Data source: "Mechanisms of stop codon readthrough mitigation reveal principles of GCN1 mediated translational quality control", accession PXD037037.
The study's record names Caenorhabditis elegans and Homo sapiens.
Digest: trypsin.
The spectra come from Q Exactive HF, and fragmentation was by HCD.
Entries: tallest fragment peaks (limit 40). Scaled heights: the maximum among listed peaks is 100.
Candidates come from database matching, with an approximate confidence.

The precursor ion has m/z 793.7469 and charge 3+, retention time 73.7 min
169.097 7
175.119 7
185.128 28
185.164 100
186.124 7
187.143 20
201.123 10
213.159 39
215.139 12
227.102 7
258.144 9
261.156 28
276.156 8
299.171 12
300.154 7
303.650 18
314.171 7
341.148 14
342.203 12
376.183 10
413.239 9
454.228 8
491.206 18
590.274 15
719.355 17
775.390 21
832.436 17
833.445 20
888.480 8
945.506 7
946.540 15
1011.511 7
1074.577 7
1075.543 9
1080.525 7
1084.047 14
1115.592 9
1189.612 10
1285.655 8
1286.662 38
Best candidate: LVEALC[Carbamidomethyl]AEHQINLIK[Carbamidomethyl]VDDNK 0.90
PTMs: carbamidomethylation on C6 and carbamidomethylation on K15
Theoretical neutral mass: 2378.2264 Da
Precursor mass error: -3.2 ppm
Explained intensity: 53%
Bond coverage: 10 of 19
From protein: Small ribosomal subunit protein eS12 (RPS12, P25398)
Residues: 64-83
Protein's organism: Homo sapiens
Residues the ladder does not order: L1-V2, L5-I11, N12-L13, N19-K20
Peak identities:
169.097 7 ?
175.119 7 ?
185.128 28 AL internal
185.164 100 a2
186.124 7 ?
187.143 20 ?
201.123 10 ?
213.159 39 b2
215.139 12 ?
227.102 7 ?
258.144 9 ?
261.156 28 y2
276.156 8 ?
299.171 12 ?
300.154 7 VEA internal
303.650 18 ?
314.171 7 EAL internal
341.148 14 ?
342.203 12 b3
376.183 10 y3
413.239 9 b4
454.228 8 ?
491.206 18 y4
590.274 15 y5
719.355 17 ?
775.390 21 y6
832.436 17 ?
833.445 20 ?
888.480 8 y7
945.506 7 ?
946.540 15 ?
1011.511 7 ?
1074.577 7 ?
1075.543 9 y18-NH3++
1080.525 7 ?
1084.047 14 y18++
1115.592 9 y9
1189.612 10 ?
1285.655 8 ?
1286.662 38 ?